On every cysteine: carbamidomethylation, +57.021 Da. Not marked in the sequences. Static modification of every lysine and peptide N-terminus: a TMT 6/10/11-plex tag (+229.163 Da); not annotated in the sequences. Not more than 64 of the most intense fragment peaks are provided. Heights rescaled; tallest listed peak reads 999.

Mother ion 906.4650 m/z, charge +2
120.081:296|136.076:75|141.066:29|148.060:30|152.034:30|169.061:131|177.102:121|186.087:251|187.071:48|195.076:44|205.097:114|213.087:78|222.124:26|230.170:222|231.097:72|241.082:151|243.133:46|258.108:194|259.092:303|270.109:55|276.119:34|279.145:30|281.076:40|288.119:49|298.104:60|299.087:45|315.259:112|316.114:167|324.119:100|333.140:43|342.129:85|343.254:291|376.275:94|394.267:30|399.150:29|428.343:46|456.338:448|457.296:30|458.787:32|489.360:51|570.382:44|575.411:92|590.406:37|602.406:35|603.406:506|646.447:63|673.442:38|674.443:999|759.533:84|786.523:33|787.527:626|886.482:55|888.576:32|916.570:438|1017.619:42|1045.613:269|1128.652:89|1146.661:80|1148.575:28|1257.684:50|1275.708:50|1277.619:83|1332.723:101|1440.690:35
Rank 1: LLFAIEETEGFGQE (0.99)
Precursor error: -2.1 ppm | Backbone bonds with an ion: 13 of 13 | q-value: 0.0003 | Measured neutral mass: 1810.915 Da | Stretches of unproven order: none
Ion assignments:
- 120.081: immonium F
- 148.060: y1
- 169.061: int. EG-H2O
- 177.102: int. GF-CO
- 186.087: int. GQ
- 187.071: int. EG
- 205.097: int. GF
- 213.087: int. ET-H2O
- 230.170: cleaved tag
- 231.097: int. ET
- 243.133: int. IE
- 258.108: y2-H2O
- 259.092: y2-NH3
- 270.109: int. TEG-H2O
- 276.119: y2
- 288.119: int. TEG
- 315.259: a1
- 316.114: y3-NH3
- 333.140: y3
- 343.254: b1
- 428.343: a2
- 456.338: b2
- 575.411: a3
- 603.406: b3
- 646.447: a4
- 674.443: b4
- 759.533: a5
- 787.527: b5
- 888.576: a6
- 916.570: b6
- 1017.619: a7
- 1045.613: b7
- 1128.652: b8-H2O
- 1146.661: b8
- 1257.684: b9-H2O
- 1275.708: b9
- 1332.723: b10

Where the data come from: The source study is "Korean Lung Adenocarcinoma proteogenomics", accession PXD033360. The sample was prepared from Homo sapiens. Recorded for this sample: material: lung tissue; clinical group: never-smoker lung adenocarcinoma without EGFR or ALK alteration; extract: tryptic peptides, high-pH reversed-phase fraction, global proteome; fraction: 19. enzyme=trypsin. Instrument: Q Exactive; fragmentation: HCD.